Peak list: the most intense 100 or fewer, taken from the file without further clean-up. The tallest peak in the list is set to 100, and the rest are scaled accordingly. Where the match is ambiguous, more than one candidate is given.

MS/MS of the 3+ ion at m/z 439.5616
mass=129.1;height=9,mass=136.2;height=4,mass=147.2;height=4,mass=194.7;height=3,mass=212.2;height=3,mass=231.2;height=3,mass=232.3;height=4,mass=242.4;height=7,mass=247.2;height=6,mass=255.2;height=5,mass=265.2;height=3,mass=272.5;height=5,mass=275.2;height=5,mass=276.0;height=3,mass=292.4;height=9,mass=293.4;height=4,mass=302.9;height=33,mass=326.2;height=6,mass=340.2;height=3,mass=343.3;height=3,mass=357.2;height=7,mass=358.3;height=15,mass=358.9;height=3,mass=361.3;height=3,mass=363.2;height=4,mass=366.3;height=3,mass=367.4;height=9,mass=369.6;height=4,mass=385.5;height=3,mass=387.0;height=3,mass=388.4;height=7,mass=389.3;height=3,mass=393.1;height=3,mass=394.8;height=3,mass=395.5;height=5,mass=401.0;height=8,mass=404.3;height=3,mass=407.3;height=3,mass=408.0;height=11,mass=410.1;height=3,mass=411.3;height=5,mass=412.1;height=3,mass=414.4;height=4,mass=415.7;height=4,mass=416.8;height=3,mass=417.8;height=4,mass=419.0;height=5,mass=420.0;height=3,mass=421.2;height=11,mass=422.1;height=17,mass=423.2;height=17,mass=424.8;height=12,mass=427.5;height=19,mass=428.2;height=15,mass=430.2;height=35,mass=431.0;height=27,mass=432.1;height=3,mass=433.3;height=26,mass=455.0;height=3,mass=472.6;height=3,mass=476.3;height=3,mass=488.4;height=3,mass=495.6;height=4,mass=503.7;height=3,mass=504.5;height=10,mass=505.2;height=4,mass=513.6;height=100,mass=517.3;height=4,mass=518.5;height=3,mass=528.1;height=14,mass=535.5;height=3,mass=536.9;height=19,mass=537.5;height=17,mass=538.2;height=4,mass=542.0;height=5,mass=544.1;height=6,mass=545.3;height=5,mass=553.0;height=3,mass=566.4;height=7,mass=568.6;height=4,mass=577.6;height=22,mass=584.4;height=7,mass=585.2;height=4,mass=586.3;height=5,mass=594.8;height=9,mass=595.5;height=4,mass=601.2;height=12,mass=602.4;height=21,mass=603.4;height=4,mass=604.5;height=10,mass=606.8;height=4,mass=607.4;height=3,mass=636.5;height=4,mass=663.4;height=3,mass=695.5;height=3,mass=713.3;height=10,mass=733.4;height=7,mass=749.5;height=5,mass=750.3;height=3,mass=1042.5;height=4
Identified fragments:
y1 147.2
y3 388.4
y4 517.3
y5 604.5
y5++ 302.9
y6 733.4
y6++ 367.4
y8++ 513.6
y9++ 577.6
b2 292.4
b4 584.4
b5 713.3
b6++ 401.0
b8 1042.5
y1-H2O 129.1
y6-H2O++ 358.3
y8-H2O++ 504.5
Candidate: YKYEESELKK [confident]
Chemical formula: C60H93N13O20
Error: -2.3 ppm
Explained intensity: 33%
Bond coverage: 8 of 9
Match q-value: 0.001
Residues the ladder does not order: Y3-E4

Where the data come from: Species in the dataset: Bathymodiolus thermophilus and Bathymodiolus azoricus. Experimental condition: material: gill tissue. The protease used was trypsin. Fragments were measured at unit resolution, so match them within 0.5 m/z.